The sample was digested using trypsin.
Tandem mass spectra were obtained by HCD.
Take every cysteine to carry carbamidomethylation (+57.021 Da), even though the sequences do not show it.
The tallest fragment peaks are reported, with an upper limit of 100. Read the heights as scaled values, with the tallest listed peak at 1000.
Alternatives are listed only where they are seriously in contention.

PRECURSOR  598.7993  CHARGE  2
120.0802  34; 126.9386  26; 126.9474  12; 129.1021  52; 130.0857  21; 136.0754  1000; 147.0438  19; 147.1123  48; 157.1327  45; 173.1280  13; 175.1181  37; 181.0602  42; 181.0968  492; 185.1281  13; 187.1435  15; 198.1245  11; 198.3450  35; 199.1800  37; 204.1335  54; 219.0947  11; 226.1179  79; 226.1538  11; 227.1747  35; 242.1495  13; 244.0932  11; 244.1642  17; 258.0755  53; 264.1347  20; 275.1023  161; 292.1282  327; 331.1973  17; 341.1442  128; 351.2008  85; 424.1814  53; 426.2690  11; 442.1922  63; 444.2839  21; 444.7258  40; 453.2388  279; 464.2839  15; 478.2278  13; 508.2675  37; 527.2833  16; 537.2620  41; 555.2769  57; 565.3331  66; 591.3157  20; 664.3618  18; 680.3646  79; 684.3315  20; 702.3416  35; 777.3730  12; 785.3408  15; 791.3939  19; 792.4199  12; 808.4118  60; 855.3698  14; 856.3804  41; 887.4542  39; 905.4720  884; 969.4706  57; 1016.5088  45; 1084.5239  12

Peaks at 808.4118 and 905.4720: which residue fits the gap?
The observed gap, 97.0602, agrees with the residue mass of proline (P), 97.0528.

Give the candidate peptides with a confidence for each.
YQPQDTIFGK, very high

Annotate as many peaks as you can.
| m/z | ion |
|---|---|
| 147.1123 | y1 |
| 204.1335 | y2 |
| 351.2008 | y3 |
| 464.2839 | y4 |
| 565.3331 | y5 |
| 680.3646 | y6 |
| 808.4118 | y7 |
| 905.4720 | y8 |
| 453.2388 | y8^2+ |
| 292.1282 | b2 |
| 129.1021 | y1-H2O |
| 130.0857 | y1-NH3 |
| 791.3939 | y7-NH3 |
| 887.4542 | y8-H2O |
| 444.7258 | y8-NH3^2+ |
| 1016.5088 | y9-NH3 |
| 508.2675 | y9-H2O^2+ |
| 275.1023 | b2-NH3 |
| 264.1347 | a2 |
| 198.1245 | internal QP-CO |
| 226.1179 | internal QP |
| 244.0932 | internal QD |
| 341.1442 | internal PQD |
| 442.1922 | internal PQDT |
| 555.2769 | internal PQDTI |
| 702.3416 | internal PQDTIF |
| 120.0802 | immonium F |
| 136.0754 | immonium Y |

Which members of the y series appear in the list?
y1, y2, y3, y4, y5, y6, y7 and y8.

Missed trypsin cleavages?
No site was missed.